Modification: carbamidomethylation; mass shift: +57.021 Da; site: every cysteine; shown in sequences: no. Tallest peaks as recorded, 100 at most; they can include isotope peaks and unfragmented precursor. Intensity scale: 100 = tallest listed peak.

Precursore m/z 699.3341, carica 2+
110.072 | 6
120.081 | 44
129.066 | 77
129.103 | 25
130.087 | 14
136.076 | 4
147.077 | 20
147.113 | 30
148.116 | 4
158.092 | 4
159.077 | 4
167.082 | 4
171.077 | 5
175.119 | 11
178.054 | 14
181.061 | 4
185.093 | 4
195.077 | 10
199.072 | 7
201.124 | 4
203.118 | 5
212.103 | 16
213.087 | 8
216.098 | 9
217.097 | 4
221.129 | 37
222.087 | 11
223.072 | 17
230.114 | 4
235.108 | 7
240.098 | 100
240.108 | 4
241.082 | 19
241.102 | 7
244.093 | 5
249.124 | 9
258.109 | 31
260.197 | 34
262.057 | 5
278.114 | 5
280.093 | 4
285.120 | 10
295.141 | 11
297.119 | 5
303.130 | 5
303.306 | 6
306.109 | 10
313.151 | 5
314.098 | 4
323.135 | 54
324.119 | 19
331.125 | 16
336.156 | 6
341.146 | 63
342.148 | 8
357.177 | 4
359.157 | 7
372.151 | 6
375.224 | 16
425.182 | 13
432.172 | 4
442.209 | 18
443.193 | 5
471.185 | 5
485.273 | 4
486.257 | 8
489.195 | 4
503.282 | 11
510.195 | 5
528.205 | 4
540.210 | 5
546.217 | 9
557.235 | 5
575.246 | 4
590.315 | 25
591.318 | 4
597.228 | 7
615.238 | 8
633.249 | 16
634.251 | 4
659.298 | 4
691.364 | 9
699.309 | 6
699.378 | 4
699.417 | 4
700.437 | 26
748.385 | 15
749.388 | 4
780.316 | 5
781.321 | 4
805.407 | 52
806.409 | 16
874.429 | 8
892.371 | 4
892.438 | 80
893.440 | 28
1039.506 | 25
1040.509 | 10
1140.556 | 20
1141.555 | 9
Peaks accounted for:
mz,ion
120.081,immonium F
129.103,y1-H2O
130.087,y1-NH3
147.113,y1
148.116,y1 13C
159.077,int(GT)
216.098,int(SQ)
217.097,int(FS-H2O)
221.129,int(TF-CO)
230.114,a2
235.108,int(FS)
240.098,b2-H2O
241.082,b2-NH3
241.102,b2-H2O 13C
244.093,int(QD)
249.124,int(TF)
258.109,b2
260.197,y2
303.130,int(SGGT)
331.125,int(SQD)
336.156,int(TFS)
341.146,b3-H2O
342.148,b3-H2O 13C
357.177,int(QDI)
359.157,b3
375.224,y3
432.172,int(TSQD)
485.273,y4-H2O
486.257,y4-NH3
489.195,b4-NH3
503.282,y4
575.246,b5-H2O
590.315,y5
591.318,y5 13C
633.249,b6-NH3
634.251,b6-NH3 13C
691.364,y6
748.385,y7
749.388,y7 13C
805.407,y8
806.409,y8 13C
874.429,y9-H2O
892.438,y9
893.440,y9 13C
1039.506,y10
1040.509,y10 13C
1140.556,y11
1141.555,y11 13C
Call: EQTFSGGTSQDIK, probability 99%
Modifications: none | Elemental formula: C58H92N16O24 | Precursor mass error: +4.7 ppm | Share of listed intensity explained: 63% | Protein match: Thyroid hormone receptor-associated protein 3 (Thrap3, Q569Z6) | Position in protein: 203-215 | Protein's organism: Mus musculus | Observed mass: 1396.654 Da | Order not shown by the fragments: E1-Q2

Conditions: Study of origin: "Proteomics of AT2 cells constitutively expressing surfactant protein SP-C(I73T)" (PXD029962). Sample species: Mus musculus. Experimental condition: strain: C57BL/6J; material: isolated lung alveolar type 2 cells; genotype: Sftpc I73T knock-in (I73T/CreERT). Protease for the digest: trypsin. MS/MS on Q Exactive HF, fragmentation by HCD.